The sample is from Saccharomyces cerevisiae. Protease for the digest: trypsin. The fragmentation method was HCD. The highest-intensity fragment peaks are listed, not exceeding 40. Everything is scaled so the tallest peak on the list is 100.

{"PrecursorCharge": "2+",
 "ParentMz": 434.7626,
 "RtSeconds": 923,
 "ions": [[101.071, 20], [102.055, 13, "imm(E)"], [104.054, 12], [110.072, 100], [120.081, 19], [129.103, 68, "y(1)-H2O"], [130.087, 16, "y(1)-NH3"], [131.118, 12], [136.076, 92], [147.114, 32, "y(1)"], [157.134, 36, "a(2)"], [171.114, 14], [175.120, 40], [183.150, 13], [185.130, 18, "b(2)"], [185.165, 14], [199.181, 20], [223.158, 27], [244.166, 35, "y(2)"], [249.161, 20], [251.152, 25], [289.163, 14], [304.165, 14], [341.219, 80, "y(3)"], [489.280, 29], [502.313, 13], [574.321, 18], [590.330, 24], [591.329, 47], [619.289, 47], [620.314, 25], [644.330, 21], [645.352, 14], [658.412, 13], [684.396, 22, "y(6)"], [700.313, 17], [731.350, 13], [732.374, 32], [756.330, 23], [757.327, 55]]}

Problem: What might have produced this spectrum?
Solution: LAETLPPK (confidence 95%)

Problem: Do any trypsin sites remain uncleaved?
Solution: Missed cleavages: none.

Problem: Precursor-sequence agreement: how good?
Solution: That is an error of +4.7 ppm, since the calculated m/z is 434.7606.

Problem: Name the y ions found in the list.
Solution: y1, y2, y3 and y6.